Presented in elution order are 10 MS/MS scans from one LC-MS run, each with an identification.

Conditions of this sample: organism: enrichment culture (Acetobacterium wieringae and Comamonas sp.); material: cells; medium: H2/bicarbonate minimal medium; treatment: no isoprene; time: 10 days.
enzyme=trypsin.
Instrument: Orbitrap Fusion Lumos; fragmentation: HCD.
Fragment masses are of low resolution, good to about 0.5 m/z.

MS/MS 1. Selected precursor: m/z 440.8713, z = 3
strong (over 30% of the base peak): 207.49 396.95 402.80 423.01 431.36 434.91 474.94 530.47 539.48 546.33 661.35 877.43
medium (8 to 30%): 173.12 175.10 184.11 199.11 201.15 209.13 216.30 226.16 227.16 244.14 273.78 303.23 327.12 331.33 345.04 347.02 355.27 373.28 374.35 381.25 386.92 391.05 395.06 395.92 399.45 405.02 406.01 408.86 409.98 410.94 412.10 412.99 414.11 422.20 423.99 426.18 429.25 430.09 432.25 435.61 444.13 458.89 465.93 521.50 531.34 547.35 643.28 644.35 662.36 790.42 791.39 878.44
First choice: DKEASEDDQKR
Certainty: high
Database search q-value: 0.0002
Peak labels: y1 at 175.10, b2-18 at 226.16, b2 at 244.14, y4^2 at 273.78, y2 at 303.23, y5^2 at 331.33, b3 at 373.28, y6^2 at 395.92, y10^3 at 402.80, b4-18 at 426.18, y3 at 431.36, p-18^3 at 434.91, y8^2 at 474.94, y9^2 at 539.48, y4 at 546.33, y4 iso1 at 547.35, y5 at 661.35, y5 iso1 at 662.36, y6 at 790.42, y6 iso1 at 791.39, y7 at 877.43, y7 iso1 at 878.44

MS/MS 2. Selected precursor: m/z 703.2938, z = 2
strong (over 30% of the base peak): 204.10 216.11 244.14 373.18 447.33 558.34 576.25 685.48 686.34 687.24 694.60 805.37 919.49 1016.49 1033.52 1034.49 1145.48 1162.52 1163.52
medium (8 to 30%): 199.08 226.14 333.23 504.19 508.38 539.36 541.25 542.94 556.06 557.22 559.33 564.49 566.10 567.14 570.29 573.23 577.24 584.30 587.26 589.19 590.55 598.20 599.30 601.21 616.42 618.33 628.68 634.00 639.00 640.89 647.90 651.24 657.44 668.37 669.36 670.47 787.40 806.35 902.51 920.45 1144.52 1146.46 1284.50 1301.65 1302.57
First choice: NEENNTQENEGK
Certainty: high
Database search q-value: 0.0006
Peak labels: y2 at 204.10, a2 at 216.11, b2-18 at 226.14, b2 at 244.14, y3 at 333.23, b3 at 373.18, y4 at 447.33, a5 at 573.23, y5 at 576.25, y5 iso1 at 577.24, b5-17 at 584.30, b5 at 601.21, p-18^2 at 694.60, y7-18 at 787.40, y7 at 805.37, y7 iso1 at 806.35, y8 at 919.49, y8 iso1 at 920.45, y9-17 at 1016.49, y9 at 1033.52, y9 iso1 at 1034.49, y10-18 at 1144.52, y10 at 1162.52, y10 iso1 at 1163.52

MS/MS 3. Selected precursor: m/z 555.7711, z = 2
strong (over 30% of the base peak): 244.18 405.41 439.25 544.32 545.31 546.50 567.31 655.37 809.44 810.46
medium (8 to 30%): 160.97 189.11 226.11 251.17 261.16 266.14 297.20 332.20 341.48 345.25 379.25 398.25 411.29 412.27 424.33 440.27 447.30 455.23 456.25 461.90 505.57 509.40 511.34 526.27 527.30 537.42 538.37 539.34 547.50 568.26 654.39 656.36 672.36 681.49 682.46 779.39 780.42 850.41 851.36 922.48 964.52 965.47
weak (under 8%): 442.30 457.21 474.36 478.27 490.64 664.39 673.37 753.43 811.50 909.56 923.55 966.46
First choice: GMLHQPDANK
Certainty: high
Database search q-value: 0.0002
Peak labels: b2 at 189.11, y2-17 at 244.18, y2 at 261.16, y3 at 332.20, y7^2 at 405.41, a4 at 411.29, b4 at 439.25, b4 iso1 at 440.27, y4 at 447.30, y8^2 at 461.90, y5-18 at 526.27, y5-17 or y9^2 at 527.30, y5 at 544.32, y5 iso1 at 545.31, p-18^2 at 546.50, b5 at 567.31, b5 iso1 at 568.26, y6-18 at 654.39, y6-17 at 655.37, y6-17 iso1 at 656.36, b6 at 664.39, y6 at 672.36, y6 iso1 at 673.37, b7 at 779.39, b7 iso1 at 780.42, y7 at 809.44, b8 at 850.41, b8 iso1 at 851.36, y8 at 922.48, y8 iso1 at 923.55, b9 at 964.52

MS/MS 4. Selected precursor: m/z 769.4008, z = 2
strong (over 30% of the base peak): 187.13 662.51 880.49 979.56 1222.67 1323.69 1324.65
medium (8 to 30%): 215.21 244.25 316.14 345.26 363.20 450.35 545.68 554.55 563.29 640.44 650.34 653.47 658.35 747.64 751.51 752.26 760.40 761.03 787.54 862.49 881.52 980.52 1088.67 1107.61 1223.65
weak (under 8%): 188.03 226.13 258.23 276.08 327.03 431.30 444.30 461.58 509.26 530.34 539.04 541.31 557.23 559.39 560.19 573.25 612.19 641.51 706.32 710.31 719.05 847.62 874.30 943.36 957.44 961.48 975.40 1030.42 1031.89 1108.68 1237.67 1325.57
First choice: TITDKVETSLSSEK
Certainty: high
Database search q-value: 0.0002
Peak labels: a2 at 187.13, b2 at 215.21, y2-18 at 258.23, y2 at 276.08, b3 at 316.14, y3-18 at 345.26, y3 at 363.20, b4 at 431.30, y4 at 450.35, b5-18 at 541.31, y10^2 at 554.55, b5 at 559.39, y5 at 563.29, b6-18 at 640.44, y6 at 650.34, y12-18^2 at 653.47, b6 at 658.35, y12^2 at 662.51, y13^2 at 719.05, y7 at 751.51, p-18^2 at 760.40, b7 at 787.54, y8-18 at 862.49, y8 at 880.49, y8 iso1 at 881.52, b9-18 at 957.44, y9-18 at 961.48, y9 at 979.56, y9 iso1 at 980.52, b10 at 1088.67, y10 at 1107.61, y10 iso1 at 1108.68, y11 at 1222.67, y11 iso1 at 1223.65, y12 at 1323.69, y12 iso1 at 1324.65

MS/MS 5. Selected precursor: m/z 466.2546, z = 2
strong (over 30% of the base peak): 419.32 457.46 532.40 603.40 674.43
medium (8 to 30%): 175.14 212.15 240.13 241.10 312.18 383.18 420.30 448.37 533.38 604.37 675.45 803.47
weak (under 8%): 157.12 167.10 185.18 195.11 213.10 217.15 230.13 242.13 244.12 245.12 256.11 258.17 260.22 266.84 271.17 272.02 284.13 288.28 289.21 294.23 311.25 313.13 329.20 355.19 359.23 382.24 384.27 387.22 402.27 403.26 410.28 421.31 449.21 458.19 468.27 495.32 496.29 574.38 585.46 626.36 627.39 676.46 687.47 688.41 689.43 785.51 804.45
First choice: QEAAIMIR
Certainty: high
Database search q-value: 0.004
Peak labels: y1-18 at 157.12, y1 at 175.14, a2 at 230.13, b2-18 at 240.13, b2 at 258.17, y4^2 at 266.84, y2-17 at 271.17, y2 at 288.28, b3-18 at 311.25, b3-17 at 312.18, b3 at 329.20, b4-18 at 382.24, b4-17 at 383.18, b4-17 iso1 at 384.27, y3 at 419.32, y3 iso1 at 420.30, p-18^2 at 457.46, b5-18 at 495.32, y4 at 532.40, y4 iso1 at 533.38, y5 at 603.40, y5 iso1 at 604.37, b6-18 at 626.36, y6 at 674.43, y6 iso1 at 675.45, y7 at 803.47, y7 iso1 at 804.45

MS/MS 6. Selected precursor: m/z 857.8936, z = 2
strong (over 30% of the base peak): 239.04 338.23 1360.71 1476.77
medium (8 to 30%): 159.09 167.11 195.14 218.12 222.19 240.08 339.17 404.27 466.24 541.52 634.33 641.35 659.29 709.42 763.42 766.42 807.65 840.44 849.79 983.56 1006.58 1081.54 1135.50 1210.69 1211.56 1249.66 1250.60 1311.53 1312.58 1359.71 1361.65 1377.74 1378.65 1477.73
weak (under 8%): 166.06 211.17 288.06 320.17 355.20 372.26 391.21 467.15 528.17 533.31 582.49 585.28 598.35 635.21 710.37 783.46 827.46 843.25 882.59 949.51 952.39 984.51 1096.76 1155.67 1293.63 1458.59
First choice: THVQNEGWETEWAK
Certainty: high
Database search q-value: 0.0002
Peak labels: W immonium at 159.09, a2 at 211.17, y2 at 218.12, b2-17 at 222.19, b2 at 239.04, b3-18 at 320.17, b3 at 338.23, y3 at 404.27, b4 at 466.24, y4 at 533.31, b9^2 at 541.52, y5 at 634.33, y5 iso1 at 635.21, b6 at 709.42, b6 iso1 at 710.37, y6 at 763.42, b7 at 766.42, y13^2 at 807.65, y7 at 949.51, b8 at 952.39, y8 at 1006.58, b9 at 1081.54, y9 at 1135.50, y10 at 1249.66, y10 iso1 at 1250.60, b11-18 at 1293.63, b11 at 1311.53, b11 iso1 at 1312.58, y11-18 at 1359.71, y11-17 at 1360.71, y11-17 iso1 at 1361.65, y11 at 1377.74, y11 iso1 at 1378.65, y12-18 at 1458.59, y12 at 1476.77, y12 iso1 at 1477.73

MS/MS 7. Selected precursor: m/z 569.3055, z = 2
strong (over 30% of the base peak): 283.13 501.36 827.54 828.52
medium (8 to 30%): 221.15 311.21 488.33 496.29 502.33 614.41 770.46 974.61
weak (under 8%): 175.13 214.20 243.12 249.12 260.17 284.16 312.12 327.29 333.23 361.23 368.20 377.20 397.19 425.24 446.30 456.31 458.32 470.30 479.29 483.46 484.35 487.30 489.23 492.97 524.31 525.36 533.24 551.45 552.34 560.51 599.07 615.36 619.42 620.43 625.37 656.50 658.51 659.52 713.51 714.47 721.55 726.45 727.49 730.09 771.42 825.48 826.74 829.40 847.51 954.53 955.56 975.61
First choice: YFGGVIPTQR
Certainty: high
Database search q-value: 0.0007
Peak labels: y1 at 175.13, a2 at 283.13, b2 at 311.21, b3 at 368.20, a4 at 397.19, b4 at 425.24, y4-17 at 484.35, a5 at 496.29, y4 at 501.36, y4 iso1 at 502.33, b5 at 524.31, b5 iso1 at 525.36, y5 at 614.41, y5 iso1 at 615.36, b6-18 at 619.42, y6 at 713.51, y6 iso1 at 714.47, y7 at 770.46, y7 iso1 at 771.42, y8 at 827.54, y8 iso1 at 828.52, y9 at 974.61, y9 iso1 at 975.61

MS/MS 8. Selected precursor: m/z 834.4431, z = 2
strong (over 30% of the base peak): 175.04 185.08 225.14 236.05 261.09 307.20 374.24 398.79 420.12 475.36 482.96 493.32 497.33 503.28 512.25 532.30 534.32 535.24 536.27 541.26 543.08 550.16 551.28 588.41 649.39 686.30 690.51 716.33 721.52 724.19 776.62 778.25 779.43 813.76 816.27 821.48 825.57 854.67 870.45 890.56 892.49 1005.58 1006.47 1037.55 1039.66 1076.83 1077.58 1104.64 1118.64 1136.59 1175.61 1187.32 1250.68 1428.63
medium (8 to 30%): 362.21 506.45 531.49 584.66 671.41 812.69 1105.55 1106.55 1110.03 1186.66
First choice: ILADHDLNIAVMTNK
Certainty: high
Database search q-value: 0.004
Peak labels: y2 at 261.09, y3 at 362.21, y4 at 493.32, b5-18 at 532.30, b5 at 550.16, y13^2 at 721.52, y7 at 776.62, y14^2 or b7 at 778.25, p-18^2 at 825.57, y8 at 890.56, b8 at 892.49, b9 at 1005.58, y10 at 1118.64, b11 at 1175.61

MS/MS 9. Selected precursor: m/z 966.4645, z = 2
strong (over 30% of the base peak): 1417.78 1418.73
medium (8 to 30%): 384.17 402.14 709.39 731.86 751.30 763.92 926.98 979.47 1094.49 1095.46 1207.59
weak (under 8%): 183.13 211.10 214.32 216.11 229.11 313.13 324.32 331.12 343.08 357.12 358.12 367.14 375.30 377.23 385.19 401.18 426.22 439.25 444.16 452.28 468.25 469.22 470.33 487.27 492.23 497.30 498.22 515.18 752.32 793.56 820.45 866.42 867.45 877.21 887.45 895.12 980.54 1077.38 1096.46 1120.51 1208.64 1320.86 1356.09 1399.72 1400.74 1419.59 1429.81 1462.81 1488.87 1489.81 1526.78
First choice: IDNTAPLIDLDSGDDTTR
Certainty: high
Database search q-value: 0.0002
Peak labels: b2-18 at 211.10, b2 at 229.11, b3 at 343.08, y3 at 377.23, b4-18 at 426.22, b4 at 444.16, a5 at 487.27, y4 at 492.23, b5-18 at 497.30, b5 at 515.18, y13^2 at 709.39, y7 at 751.30, y7 iso1 at 752.32, b8-18 at 820.45, y8 at 866.42, y8 iso1 at 867.45, y9 at 979.47, y9 iso1 at 980.54, y10-17 at 1077.38, y10 at 1094.49, y10 iso1 at 1095.46, y11 at 1207.59, y11 iso1 at 1208.64, y13-18 at 1399.72, y13-17 at 1400.74, y13 at 1417.78, y13 iso1 at 1418.73, y14 at 1488.87, y14 iso1 at 1489.81

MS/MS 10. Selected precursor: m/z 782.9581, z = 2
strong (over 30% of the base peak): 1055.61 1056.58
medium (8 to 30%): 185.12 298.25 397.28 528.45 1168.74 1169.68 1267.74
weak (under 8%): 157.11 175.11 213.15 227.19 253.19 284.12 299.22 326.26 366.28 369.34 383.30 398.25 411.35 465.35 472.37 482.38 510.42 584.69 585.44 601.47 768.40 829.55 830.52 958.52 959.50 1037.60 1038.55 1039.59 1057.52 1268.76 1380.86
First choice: ALIVLPENNEAIIR
Certainty: high
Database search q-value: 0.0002
Peak labels: y1 at 175.11, b2 at 185.12, b3 at 298.25, a4 at 369.34, y3-18 at 383.30, b4 at 397.28, b4 iso1 at 398.25, y4 at 472.37, b5 at 510.42, y9^2 at 528.45, y5 at 601.47, y7 at 829.55, y7 iso1 at 830.52, y8 at 958.52, y8 iso1 at 959.50, y9-18 at 1037.60, y9-17 at 1038.55, y9-17 iso1 at 1039.59, y9 at 1055.61, y9 iso1 at 1056.58, y10 at 1168.74, y10 iso1 at 1169.68, y11 at 1267.74, y11 iso1 at 1268.76